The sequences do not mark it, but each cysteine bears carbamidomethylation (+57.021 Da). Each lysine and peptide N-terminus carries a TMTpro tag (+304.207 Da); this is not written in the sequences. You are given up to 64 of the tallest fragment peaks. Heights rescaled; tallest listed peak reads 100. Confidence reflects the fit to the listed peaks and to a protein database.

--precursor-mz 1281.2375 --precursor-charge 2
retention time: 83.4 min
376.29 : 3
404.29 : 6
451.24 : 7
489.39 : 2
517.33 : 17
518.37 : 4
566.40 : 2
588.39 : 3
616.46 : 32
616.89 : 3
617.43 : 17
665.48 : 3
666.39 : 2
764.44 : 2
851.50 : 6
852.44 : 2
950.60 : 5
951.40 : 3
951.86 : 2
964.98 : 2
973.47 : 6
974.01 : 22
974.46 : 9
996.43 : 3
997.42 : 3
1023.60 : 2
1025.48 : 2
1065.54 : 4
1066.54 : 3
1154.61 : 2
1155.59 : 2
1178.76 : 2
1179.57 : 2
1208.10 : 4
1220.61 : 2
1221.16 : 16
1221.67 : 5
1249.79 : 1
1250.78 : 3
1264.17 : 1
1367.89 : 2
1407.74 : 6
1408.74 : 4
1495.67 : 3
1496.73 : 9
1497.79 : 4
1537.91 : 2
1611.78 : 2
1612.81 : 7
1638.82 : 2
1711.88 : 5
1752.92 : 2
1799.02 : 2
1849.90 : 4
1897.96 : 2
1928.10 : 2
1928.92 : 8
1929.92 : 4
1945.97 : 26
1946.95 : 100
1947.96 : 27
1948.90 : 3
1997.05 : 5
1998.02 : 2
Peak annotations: 451.24 [y1 +K] | 566.40 [y2 +D] | 665.48 [y3 +V] | 764.44 [y4 +V] | 851.50 [y5 +S] | 950.60 [y6 +V] | 1065.54 [y7 +D] | 1407.74 [y11] | 1945.97 [y16] | 974.01 [y16++] | 404.29 [b1 +V] | 517.33 [b2 +I] | 616.46 [b3 +V] | 1154.61 [b8] | 1496.73 [b12] | 1611.78 [b13 +D] | 1928.10 [y16-H2O] | 1928.92 [y16-NH3] | 376.29 [a1] | 489.39 [a2] | 588.39 [a3] | 518.37 [b2 isotope] | 852.44 [y5 isotope] | 1066.54 [y7 isotope] | 1408.74 [y11 isotope] | 1497.79 [b12 isotope] | 1929.92 [y16-NH3 isotope]
Proposed peptide: VIVPPNTEGTALDVSVVDK
Probability correct: 0.99
Monoisotopic mass: 2560.4609 Da
Precursor mass error: -0.2 ppm
Share of listed intensity explained: 42%
Backbone bonds with an ion: 11 of 18
Protein: Putative secreted protein (KY5_0310c, A0A291Q1F6)
Position in protein: 590-608
Species: Streptomyces formicae

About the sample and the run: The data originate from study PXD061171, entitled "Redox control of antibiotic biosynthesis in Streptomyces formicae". The sample is from Streptomyces formicae. Sample conditions: material: whole-cell biomass; medium: SFM agar; time: 5 days growth. The protein sample was treated with trypsin for digestion. Instrument = Orbitrap Eclipse; fragmentation = CID. MS2 resolution: low (0.5 m/z tolerance).